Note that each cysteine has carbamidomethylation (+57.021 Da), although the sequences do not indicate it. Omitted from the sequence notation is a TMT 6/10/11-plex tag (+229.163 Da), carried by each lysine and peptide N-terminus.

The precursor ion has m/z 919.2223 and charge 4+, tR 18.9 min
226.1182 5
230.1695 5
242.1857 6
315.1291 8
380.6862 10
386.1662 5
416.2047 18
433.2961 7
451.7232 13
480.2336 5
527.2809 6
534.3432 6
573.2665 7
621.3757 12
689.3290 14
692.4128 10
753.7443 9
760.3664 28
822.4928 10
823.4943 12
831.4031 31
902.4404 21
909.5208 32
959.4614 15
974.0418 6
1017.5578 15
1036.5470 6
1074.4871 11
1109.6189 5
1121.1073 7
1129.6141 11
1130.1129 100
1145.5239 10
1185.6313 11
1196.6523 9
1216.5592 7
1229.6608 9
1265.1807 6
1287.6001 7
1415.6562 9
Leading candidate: EDSGAAAAGN[Deamidated]AAAQPQSEPLKDVTNEASTGK 98%
Formula: C145[13C]12H256N39[15N]3O58; Monoisotopic mass: 3672.8687 Da; Matched intensity: 78%; Backbone bonds with an ion: 18 of 30; Protein's organism: Chaetomium thermophilum; Order taken from the database: E1-A5, P15-Q16, P19-V23, T24-E26, G30-K31
Assignments: 1130.1129 (y17^2); 909.5208 (y13^2); 831.4031 (b7); 760.3664 (b6); 902.4404 (b8); 959.4614 (b9); 1017.5578 (y15^2); 689.3290 (b5); 621.3757 (y4); 1074.4871 (b10); 1185.6313 (y18-NH3^2); 1145.5239 (b11); 692.4128 (y5); 753.7443 (y17^3); 1229.6608 (y19^2); 1415.6562 (b14); 315.1291 (int(NEA)); 433.2961 (y2); 1216.5592 (b12); 1287.6001 (b13); 1121.1073 (y17-H2O^2); 1036.5470 (y8); 1265.1807 (y20^2); 534.3432 (y3); 974.0418 (y14^2); 226.1182 (int(QP)); 230.1695 (tag ion)

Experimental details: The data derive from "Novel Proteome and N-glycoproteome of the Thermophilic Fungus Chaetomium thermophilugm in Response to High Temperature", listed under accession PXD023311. Organism(s): Thermochaetoides thermophila. The proteins were cleaved with trypsin. The spectra come from Q Exactive Plus, and fragmentation was by HCD.